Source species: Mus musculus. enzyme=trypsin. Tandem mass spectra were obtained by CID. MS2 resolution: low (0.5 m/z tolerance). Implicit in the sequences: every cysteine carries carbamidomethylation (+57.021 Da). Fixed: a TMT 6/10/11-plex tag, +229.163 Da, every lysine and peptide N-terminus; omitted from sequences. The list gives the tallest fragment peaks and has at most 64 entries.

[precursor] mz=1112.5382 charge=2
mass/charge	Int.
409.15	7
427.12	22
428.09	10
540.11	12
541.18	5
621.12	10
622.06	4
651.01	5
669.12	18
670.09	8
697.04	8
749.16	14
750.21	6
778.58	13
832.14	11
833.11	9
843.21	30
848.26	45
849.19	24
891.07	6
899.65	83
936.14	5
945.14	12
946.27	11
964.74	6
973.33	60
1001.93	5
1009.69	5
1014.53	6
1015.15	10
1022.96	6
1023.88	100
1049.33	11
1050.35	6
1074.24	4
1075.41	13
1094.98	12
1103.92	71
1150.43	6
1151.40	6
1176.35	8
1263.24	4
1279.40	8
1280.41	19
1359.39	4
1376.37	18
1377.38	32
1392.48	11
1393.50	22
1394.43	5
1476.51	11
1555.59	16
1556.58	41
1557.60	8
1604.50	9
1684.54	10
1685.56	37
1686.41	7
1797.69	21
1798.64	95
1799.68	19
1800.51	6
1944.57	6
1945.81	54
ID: DLYQVSNTELYEIFTC
Certainty: confident, 99%
Other contenders: nothing close
Formula: C97[13C]4H151N20[15N]O33S
Precursor error: +0.5 ppm
Bond coverage: 10 of 15
From protein: Dihydropyrimidinase-related protein 3 (Dpysl3, Q62188)
Protein's organism: Mus musculus
Observed mass: 2223.062 Da
Termini: one end was not made by the enzyme
Matched peaks: y3 = 427.12; y4 = 540.11; y5 = 669.12; y6 = 832.14; y7 = 945.14; y8 = 1074.24; y11 = 1376.37; b3 = 621.12; b4 = 749.16; b5 = 848.26; b7 = 1049.33; b8 = 1150.43; b9 = 1279.40; b10 = 1392.48; b11 = 1555.59; b12 = 1684.54; b13 = 1797.69; y5-H2O = 651.01; y11-NH3 = 1359.39; y4 13C = 541.18; b3 13C = 622.06; y5 13C = 670.09; b4 13C = 750.21; b5 13C = 849.19; b7 13C = 1050.35